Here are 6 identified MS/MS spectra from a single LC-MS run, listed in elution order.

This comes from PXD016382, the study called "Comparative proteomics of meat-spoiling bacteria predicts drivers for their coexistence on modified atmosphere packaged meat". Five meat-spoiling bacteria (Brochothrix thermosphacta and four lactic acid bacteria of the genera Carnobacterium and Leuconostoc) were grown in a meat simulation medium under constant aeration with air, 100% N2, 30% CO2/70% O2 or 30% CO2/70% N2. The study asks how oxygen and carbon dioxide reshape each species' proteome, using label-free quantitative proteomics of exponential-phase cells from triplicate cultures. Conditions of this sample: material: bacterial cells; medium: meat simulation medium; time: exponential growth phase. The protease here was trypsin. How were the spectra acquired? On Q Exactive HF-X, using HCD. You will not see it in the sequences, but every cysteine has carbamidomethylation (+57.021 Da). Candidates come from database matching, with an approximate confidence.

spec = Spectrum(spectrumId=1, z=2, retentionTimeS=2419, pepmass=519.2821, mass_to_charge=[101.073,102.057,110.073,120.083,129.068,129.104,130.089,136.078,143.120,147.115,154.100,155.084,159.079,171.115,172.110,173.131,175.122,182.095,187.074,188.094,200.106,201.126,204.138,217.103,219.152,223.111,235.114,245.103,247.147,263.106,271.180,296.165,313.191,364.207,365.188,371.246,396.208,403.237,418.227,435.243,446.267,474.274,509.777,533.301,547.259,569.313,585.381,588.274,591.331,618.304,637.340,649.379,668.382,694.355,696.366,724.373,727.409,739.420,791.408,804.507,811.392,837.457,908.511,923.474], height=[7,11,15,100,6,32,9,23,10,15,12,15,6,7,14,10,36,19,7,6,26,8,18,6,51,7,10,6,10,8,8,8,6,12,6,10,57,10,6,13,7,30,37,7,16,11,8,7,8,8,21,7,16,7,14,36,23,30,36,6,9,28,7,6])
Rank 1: QALSYALDR isolated at M+1, very likely / VFPM[Oxidation]TLEGK, long shot
Order taken from the database: Q1-A2, L7-D8
Labelled peaks for the leading candidate: [(101.073, "a1"), (136.078, "immonium Y"), (172.110, "a2"), (175.122, "y1"), (182.095, "b2-H2O"), (200.106, "b2"), (296.165, "b3-NH3"), (313.191, "b3"), (403.237, "y3"), (474.274, "y4"), (509.777, "precursor-H2O^2+"), (637.340, "y5"), (724.373, "y6"), (837.457, "y7")]
Probably co-isolated: RFNEATGETLLM[Oxidation]R, charge 3, m/z 518.60; its peaks: b3 418.227, y3 435.243, b5 618.304, y5 649.379

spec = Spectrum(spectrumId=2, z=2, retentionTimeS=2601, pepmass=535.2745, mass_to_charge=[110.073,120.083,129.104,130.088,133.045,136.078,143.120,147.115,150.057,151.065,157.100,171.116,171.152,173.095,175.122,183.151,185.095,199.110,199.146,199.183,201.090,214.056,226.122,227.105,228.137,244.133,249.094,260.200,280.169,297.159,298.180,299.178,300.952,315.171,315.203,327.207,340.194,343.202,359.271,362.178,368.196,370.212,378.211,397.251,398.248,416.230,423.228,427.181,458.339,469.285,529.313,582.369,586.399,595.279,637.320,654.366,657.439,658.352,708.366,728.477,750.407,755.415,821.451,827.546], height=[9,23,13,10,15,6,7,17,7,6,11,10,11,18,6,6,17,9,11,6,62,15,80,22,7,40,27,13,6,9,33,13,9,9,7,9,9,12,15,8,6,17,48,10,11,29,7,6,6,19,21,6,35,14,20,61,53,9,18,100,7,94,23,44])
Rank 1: TM[Oxidation]IIGDFEK, very likely
Mass error: +17.1 ppm; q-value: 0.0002; Order taken from the database: T1-M2, G5-D6, F7-E8
Labelled peaks: [(120.083, "immonium F"), (129.104, "y1-H2O"), (130.088, "y1-NH3"), (147.115, "y1"), (185.095, "b2-CH4SO"), (249.094, "b2"), (298.180, "b3-CH4SO"), (362.178, "b3"), (423.228, "y3"), (595.279, "y5"), (708.366, "y6"), (821.451, "y7")]
Probably co-isolated: GSVVAAGAVVIK, charge 2, m/z 535.84; its peaks: b3 244.133, y2 260.200, b4 343.202, y3 359.271, y4 458.339, y6 586.399, y7 657.439, y8 728.477, y9 827.546

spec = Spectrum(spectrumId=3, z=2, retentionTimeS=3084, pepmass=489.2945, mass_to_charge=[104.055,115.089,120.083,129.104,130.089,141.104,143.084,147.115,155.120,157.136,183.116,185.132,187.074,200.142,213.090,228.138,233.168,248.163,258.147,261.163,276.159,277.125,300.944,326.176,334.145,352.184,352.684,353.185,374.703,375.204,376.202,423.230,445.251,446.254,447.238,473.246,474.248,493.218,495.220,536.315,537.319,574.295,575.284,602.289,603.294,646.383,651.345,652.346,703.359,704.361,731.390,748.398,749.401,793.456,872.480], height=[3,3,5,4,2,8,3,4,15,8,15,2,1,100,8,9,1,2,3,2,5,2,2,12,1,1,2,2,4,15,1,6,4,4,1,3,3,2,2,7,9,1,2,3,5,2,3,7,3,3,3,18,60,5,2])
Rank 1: AIFADLVTK, very likely
Mass error: +15.4 ppm; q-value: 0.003; Order taken from the database: A1-I2, A4-V7
Labelled peaks: [(120.083, "immonium F"), (130.089, "y1-NH3"), (147.115, "y1"), (157.136, "a2"), (248.163, "y2"), (445.251, "y8-NH3^2+"), (646.383, "y6"), (793.456, "y7")]

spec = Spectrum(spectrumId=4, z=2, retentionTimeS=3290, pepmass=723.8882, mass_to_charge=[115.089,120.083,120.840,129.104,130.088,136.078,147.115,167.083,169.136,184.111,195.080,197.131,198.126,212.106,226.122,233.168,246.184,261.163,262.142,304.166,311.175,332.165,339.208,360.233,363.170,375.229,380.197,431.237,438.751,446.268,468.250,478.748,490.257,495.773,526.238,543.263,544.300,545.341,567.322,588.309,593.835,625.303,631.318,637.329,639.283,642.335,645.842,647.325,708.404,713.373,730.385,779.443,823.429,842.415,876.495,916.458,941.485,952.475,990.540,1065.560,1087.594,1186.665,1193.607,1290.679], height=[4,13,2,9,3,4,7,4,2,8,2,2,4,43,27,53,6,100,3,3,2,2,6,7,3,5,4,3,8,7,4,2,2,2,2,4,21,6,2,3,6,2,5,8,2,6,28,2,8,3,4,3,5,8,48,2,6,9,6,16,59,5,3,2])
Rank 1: GVPQIEVSFDIDK, near certain
Mass error: +14.9 ppm; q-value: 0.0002; Order taken from the database: G1-V2, P3-Q4, V7-S8
Labelled peaks: [(120.083, "immonium F"), (129.104, "a2"), (130.088, "y1-NH3"), (147.115, "y1"), (262.142, "y2"), (375.229, "y3"), (490.257, "y4"), (588.309, "y10-H2O^2+"), (637.329, "y5"), (645.842, "y11^2+"), (823.429, "y7"), (952.475, "y8"), (1065.560, "y9"), (1290.679, "y11")]

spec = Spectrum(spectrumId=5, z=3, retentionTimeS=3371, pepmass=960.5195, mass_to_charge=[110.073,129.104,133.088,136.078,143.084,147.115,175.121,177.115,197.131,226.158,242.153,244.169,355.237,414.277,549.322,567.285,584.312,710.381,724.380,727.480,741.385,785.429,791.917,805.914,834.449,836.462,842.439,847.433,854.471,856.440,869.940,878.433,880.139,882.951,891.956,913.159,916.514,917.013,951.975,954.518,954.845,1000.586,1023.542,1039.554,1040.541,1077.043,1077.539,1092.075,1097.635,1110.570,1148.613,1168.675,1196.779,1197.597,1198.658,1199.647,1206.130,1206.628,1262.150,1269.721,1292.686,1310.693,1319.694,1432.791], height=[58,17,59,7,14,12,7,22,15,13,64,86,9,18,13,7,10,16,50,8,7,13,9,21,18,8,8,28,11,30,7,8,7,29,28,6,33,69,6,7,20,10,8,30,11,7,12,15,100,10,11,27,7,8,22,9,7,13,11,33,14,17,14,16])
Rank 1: AAVLNDLHFESLHYTAPGTDLTVGLPK, near certain
Mass error: +17.4 ppm; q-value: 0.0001; Order taken from the database: F9-E10, G18-D20, L21-V23
Labelled peaks: [(110.073, "immonium H"), (129.104, "y1-H2O"), (136.078, "immonium Y"), (143.084, "b2"), (147.115, "y1"), (226.158, "y2-H2O"), (242.153, "b3"), (244.169, "y2"), (355.237, "b4"), (414.277, "y4"), (549.322, "y11^2+"), (567.285, "b6-NH3"), (584.312, "b6"), (724.380, "b13^2+"), (727.480, "y7"), (785.429, "y15^2+"), (805.914, "b14^2+"), (834.449, "b8"), (847.433, "b15-H2O^2+"), (856.440, "b15^2+"), (880.139, "y24^3+"), (882.951, "b16-H2O^2+"), (891.956, "b16^2+"), (913.159, "y25^3+"), (954.518, "precursor-H2O^3+"), (954.845, "precursor-NH3^3+"), (1000.586, "y10"), (1023.542, "y19^2+"), (1077.043, "b20^2+"), (1077.539, "b20^2+ isotope"), (1092.075, "y20^2+"), (1097.635, "y11"), (1110.570, "b10"), (1148.613, "y21^2+"), (1168.675, "y12"), (1197.597, "b11"), (1206.130, "y22^2+"), (1206.628, "y22^2+ isotope"), (1262.150, "b24^2+"), (1269.721, "y13"), (1292.686, "b12-H2O"), (1310.693, "b12"), (1319.694, "y24^2+"), (1432.791, "y14")]

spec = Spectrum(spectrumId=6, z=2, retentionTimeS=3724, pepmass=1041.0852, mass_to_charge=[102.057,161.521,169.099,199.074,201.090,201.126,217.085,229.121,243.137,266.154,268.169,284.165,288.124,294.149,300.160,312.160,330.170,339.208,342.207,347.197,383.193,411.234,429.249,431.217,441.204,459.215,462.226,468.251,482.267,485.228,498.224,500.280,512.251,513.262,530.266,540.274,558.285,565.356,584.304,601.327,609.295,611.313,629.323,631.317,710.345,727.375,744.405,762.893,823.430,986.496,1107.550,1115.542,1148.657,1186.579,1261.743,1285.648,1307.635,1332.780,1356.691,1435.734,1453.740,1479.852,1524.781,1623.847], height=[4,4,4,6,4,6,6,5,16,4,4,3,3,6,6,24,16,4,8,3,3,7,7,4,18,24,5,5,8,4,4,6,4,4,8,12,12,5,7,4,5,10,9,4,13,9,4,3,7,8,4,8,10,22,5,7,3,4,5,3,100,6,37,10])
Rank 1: TSVSNIFAIGDIVAGAPLAHK, very likely
Mass error: +11.6 ppm; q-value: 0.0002; Order taken from the database: T1-I6, G10-A16, P17-K21
Labelled peaks: [(565.356, "y5"), (1148.657, "y12"), (1261.743, "y13"), (1332.780, "y14"), (1479.852, "y15")]
Probably co-isolated: ESLEVAPAVAEYLTFDAEK, charge 2, m/z 1041.53; its peaks: b2 217.085, b3 330.170, y3 347.197, b4 459.215, y4 462.226, b5 558.285, y5 609.295, b6 629.323, y6 710.345, y7 823.430, y8 986.496, y9 1115.542, y10 1186.579, y11 1285.648, y12 1356.691, y13 1453.740, y14 1524.781, y15 1623.847